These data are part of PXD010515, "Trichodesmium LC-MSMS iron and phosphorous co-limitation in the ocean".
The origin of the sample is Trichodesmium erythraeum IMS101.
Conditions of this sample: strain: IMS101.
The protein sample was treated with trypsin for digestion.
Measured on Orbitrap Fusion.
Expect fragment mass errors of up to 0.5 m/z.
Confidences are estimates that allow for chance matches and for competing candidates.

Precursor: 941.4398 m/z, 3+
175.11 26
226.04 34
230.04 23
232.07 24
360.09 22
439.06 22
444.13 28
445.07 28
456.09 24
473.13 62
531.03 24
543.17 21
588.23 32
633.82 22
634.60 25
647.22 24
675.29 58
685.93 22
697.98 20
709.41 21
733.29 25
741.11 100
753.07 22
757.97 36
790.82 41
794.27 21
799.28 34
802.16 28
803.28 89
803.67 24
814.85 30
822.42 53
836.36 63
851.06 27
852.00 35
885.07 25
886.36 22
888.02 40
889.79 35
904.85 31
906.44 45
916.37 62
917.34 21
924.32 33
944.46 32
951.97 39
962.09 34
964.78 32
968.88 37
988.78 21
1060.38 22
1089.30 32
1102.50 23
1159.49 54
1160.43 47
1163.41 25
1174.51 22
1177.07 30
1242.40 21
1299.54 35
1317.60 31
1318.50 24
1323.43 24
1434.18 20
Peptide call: GC[Propionamide]QMLEDDPIFNAGTGSVLQSDGQIR (moderate)
Peak annotations:
175.11 → y1
232.07 → b2
360.09 → b3
456.09 → y4-NH3
473.13 → y4
588.23 → y5
675.29 → y6
685.93 → y14-H2O 2+
733.29 → b6
753.07 → b13 2+
803.28 → y7
852.00 → b16-H2O 2+
904.85 → b17 2+
916.37 → y8
917.34 → y8 isotope
1060.38 → b9
1102.50 → y10
1159.49 → y11
1160.43 → y11 isotope
1317.60 → y13
1318.50 → y13 isotope